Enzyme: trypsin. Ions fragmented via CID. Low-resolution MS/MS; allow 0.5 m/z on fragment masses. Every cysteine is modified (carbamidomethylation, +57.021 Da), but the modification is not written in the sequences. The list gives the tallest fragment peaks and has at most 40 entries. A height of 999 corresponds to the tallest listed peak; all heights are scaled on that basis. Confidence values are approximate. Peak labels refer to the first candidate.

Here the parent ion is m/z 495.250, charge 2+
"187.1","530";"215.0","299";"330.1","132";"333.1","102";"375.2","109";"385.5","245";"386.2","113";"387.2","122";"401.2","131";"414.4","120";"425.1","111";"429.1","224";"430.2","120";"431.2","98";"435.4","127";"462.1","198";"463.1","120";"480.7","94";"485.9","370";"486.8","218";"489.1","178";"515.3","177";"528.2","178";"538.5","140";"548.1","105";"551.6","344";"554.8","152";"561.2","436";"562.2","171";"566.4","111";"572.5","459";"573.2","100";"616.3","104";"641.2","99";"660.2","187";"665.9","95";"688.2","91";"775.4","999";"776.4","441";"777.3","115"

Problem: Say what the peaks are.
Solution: 333.1 = y(2) +WK, 462.1 = y(3) +E, 561.2 = y(4) +V, 660.2 = y(5) +V, 775.4 = y(6) +D, 215.0 = b(2) +DV, 330.1 = b(3) +D, 429.1 = b(4) +V, 528.2 = b(5) +V, 187.1 = a(2), 401.2 = a(4), 485.9 = parent-H2O^2, 562.2 = y(4) isotope, 776.4 = y(6) isotope

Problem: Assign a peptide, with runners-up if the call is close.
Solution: DVDVVEWK [confident]